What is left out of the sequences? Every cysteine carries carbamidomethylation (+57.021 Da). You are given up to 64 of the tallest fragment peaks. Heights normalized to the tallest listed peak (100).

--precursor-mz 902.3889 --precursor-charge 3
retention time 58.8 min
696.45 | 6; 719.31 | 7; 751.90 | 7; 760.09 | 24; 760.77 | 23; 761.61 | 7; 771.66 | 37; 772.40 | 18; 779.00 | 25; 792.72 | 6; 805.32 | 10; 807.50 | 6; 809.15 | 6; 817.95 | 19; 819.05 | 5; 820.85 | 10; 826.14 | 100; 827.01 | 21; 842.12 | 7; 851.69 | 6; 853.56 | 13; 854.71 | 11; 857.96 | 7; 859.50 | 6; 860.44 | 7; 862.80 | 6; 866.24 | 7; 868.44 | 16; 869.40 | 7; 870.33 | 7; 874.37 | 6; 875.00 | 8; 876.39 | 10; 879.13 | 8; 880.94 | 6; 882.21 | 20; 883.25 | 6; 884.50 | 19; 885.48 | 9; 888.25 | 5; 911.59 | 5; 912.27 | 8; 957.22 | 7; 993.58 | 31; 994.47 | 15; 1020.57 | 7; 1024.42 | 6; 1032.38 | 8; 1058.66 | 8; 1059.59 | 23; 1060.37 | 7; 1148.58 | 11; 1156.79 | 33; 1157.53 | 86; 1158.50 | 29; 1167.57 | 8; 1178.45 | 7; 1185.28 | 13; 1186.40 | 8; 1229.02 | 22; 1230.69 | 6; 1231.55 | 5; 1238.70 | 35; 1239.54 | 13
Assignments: [(719.31, "b6"), (760.77, "y12 2+"), (771.66, "y19 3+"), (817.95, "y13 2+"), (826.14, "y20 3+"), (868.44, "y14 2+"), (882.21, "b7"), (883.25, "b7 isotope"), (993.58, "y16 2+"), (1156.79, "y19 2+"), (1178.45, "y9"), (1238.70, "y20 2+")]
Match: VEYPVMYSTDPEN(+0.98)GHM(+15.99)FNCIQR isolated at M+1 (likely)
Precursor neutral mass: 2704.145 Da (M+1 peak)

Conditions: Enzymatic digestion was performed using trypsin. Which fragmentation method? CID. Fragment masses are of low resolution, good to about 0.5 m/z.